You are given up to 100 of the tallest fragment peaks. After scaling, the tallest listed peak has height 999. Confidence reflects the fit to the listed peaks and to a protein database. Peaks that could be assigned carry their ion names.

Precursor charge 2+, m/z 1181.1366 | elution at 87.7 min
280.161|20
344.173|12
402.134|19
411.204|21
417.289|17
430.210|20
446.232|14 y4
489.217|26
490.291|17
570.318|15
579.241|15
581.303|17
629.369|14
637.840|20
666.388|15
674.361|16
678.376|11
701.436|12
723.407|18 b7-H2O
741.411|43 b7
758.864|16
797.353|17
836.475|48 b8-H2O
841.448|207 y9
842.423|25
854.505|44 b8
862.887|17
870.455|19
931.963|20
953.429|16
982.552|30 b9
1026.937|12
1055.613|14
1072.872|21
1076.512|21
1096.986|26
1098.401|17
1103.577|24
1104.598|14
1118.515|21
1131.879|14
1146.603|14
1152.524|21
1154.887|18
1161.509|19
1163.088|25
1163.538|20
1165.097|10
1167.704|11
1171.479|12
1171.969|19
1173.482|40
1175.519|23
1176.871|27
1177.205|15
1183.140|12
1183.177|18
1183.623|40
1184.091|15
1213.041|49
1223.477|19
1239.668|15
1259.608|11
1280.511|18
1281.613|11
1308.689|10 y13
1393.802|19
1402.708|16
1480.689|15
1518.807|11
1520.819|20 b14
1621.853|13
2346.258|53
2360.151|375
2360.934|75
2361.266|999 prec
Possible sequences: {"GLLETLNLQAEPQLPAGGLDGVR": "fairly high"}
Modifications: none; Molecular formula: C103H173N29O34; Calculated mass: 2360.2700 Da; Precursor error: -4.8 ppm; Intensity explained: 46%; Bond coverage: 6 of 22; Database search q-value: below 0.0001; From protein: TGF-beta family profile domain-containing protein (gsdf, A0A8C9Z0R5); Precursor neutral mass: 2360.259 Da; Order not fixed by the main ion series: G1-N7, E11-L14, P15-L19, D20-R23

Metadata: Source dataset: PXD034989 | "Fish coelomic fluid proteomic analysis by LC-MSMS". The enzyme used for digestion was trypsin. MS/MS acquired on timsTOF Pro.